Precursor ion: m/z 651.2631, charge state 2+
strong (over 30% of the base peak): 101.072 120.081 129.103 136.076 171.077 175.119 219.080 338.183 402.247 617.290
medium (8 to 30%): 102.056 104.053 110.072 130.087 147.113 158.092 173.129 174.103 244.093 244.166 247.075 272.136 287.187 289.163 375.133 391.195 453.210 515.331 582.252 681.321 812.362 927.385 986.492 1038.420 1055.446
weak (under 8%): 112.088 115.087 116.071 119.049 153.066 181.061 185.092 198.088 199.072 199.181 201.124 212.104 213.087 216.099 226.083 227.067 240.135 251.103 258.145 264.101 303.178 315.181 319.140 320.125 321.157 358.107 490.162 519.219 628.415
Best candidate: N[+0.9840]MQDMVEDYR (secure, 98%)
Molecular formula: C52H80N14O21S2; Monoisotopic mass: 1300.5064 Da; Intensity explained: 48%; Bonds covered: 8 of 9; From protein: Keratin, type II cytoskeletal 1 (KRT1, P04264); Residues: 258-267; Organism: Homo sapiens; Measured neutral mass: 1300.512 Da
Annotation:
mz,ion
338.183,y2
219.080,a2
175.119,y1
136.076,imm Y
101.072,imm Q
927.385,y7
812.362,y6
681.321,y5
582.252,y4
244.093,QD internal
247.075,b2
104.053,imm M
1038.420,y8-NH3
453.210,y3
102.056,imm E
1055.446,y8
158.092,y1-NH3
375.133,b3
358.107,b3-NH3
321.157,y2-NH3
216.099,QD-CO internal
490.162,b4
519.219,y8-H2O++
112.088,imm R-NH3

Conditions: The origin of the sample is Homo sapiens. Recorded for this sample: material: cells; health: clear cell renal cell carcinoma; treatment: anti-HIF2A pull-down. Protease for the digest: trypsin. Data were collected with HCD fragmentation on Q Exactive.